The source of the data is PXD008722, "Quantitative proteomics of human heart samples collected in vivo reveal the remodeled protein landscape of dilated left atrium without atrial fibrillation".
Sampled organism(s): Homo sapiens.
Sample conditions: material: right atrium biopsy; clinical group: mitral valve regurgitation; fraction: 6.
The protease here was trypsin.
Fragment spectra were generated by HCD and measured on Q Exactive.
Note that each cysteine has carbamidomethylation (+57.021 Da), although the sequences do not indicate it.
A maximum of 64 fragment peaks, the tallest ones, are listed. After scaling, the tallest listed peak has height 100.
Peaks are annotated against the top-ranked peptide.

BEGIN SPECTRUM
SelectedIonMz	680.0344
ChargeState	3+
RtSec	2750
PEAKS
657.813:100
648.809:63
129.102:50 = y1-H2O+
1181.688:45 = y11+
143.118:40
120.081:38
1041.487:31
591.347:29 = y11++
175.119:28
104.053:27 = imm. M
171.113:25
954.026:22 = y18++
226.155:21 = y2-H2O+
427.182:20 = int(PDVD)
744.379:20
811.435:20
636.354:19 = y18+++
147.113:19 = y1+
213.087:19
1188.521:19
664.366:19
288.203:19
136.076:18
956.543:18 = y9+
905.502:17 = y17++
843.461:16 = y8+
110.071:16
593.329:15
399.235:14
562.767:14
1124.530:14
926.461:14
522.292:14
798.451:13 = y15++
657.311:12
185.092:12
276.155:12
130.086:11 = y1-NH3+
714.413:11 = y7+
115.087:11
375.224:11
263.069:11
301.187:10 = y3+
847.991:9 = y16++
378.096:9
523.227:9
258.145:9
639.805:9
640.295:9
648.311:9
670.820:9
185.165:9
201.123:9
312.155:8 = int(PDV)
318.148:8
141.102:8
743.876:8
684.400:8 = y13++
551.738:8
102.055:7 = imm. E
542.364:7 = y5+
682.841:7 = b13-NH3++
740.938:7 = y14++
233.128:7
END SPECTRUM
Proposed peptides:
1. MPDVDISVPKIEGDLKGPK, almost certain, 99%
Monoisotopic mass: 2037.0816 Da; Precursor mass error: -0.1 ppm; Cleavages seen: 13 of 18; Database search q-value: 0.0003; Measured neutral mass: 2037.081 Da; Order not shown by the fragments: S7-V8, P9-K10, G13-D14, L15-K16, G17-P18